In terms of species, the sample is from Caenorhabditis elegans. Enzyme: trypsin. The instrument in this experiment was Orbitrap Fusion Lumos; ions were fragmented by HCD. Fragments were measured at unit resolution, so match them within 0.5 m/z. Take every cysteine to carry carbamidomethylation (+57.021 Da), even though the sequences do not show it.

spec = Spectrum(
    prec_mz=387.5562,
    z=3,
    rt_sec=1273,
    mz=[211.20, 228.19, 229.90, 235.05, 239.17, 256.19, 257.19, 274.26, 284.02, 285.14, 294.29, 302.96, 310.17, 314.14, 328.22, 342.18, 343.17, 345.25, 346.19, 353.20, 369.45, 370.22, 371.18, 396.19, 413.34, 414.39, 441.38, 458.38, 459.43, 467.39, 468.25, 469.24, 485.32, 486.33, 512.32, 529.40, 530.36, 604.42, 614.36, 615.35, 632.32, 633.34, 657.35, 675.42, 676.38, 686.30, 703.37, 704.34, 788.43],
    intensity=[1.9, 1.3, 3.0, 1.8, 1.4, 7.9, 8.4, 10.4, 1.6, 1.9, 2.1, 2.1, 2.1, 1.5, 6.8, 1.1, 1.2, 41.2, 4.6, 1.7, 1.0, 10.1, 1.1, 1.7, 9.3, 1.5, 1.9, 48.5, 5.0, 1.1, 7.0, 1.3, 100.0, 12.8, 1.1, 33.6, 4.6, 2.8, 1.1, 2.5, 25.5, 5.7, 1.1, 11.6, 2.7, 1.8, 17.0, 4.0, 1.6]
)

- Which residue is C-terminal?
  Arginine, symbol R.

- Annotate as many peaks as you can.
  * 274.26 = y2 +VR
* 345.25 = y3 +A
* 458.38 = y4 +L
* 229.90 = y4++
* 529.40 = y5 +A
* 370.22 = b3 +RVN
* 485.32 = b4 +D
* 632.32 = b5 +F
* 703.37 = b6 +A
* 257.19 = y2-NH3
* 328.22 = y3-NH3
* 468.25 = b4-NH3
* 615.35 = b5-NH3
* 675.42 = a6
* 371.18 = b3 isotope
* 459.43 = y4 isotope
* 469.24 = b4-NH3 isotope
* 486.33 = b4 isotope
* 530.36 = y5 isotope
* 633.34 = b5 isotope
* 704.34 = b6 isotope

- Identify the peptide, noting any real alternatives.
  RVNDFALAVR
Match confidence: confident, 99%
Also possible: none

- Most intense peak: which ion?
  That peak, m/z 485.32, is b4: the first 4 residues (RVND), charge 1+.

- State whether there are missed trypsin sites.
  1: after R1.

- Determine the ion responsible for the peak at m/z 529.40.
  At m/z 529.40: y5, corresponding to the last 5 residues (ALAVR), charge 1+.

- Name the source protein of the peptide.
  Cytochrome c oxidase subunit 5A, mitochondrial (cox-5A, P55954), residues 90 to 99.